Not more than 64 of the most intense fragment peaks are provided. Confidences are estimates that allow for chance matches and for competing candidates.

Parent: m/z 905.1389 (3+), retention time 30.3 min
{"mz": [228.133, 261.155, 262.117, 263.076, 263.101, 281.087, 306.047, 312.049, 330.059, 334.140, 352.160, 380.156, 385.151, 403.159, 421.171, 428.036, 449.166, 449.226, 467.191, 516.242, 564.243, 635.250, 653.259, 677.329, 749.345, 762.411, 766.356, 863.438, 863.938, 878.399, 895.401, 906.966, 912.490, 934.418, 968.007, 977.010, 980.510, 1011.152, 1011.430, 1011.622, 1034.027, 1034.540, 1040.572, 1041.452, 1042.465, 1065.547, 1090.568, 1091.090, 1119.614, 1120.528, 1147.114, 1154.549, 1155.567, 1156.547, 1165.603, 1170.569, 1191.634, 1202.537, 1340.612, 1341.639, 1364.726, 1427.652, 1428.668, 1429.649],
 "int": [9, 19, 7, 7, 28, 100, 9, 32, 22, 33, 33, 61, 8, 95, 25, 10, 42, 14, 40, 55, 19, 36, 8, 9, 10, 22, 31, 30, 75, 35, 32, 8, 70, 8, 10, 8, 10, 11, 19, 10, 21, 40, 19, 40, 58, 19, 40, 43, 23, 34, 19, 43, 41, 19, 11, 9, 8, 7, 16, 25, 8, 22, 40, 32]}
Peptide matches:
* [+27.9949]-SFASIINEPQGAIMSVGAGEQRPVVK | 25%
* S[+27.9949]FASIINEPQGAIMSVGAGEQRPVVK | 5%
The doubt is over which residue is modified.
Precursor neutral mass: 2712.395 Da
Peak assignments (first sequence): 228.133 is int(VGA), 263.101 is b2, 334.140 is b3, 403.159 is b4-H2O, 421.171 is b4, 516.242 is b5-H2O, 762.411 is y15-H2O++, 912.490 is y18++, 968.007 is y19-H2O++, 977.010 is y19++, 1034.027 is y20++, 1040.572 is y10, 1090.568 is y21++, 1147.114 is y22++, 1154.549 is b11-H2O

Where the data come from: Taxonomy: Caulobacter vibrioides NA1000. The study examines three hipBA toxin-antitoxin modules in Caulobacter crescentus and their role in antibiotic persistence and phosphorylation of aminoacyl-tRNA synthetases. These runs are an initial phosphoproteome of unstressed wild-type NA1000 in exponential growth, analysed as strong cation exchange fractions enriched for phosphopeptides. The sample: strain: NA1000; material: cells; genotype: wild type; time: exponential phase; medium: PYE; extract: SCX fraction, IMAC phosphopeptide enrichment. Protein digestion was performed with trypsin. Which instrument and fragmentation? Q Exactive and HCD.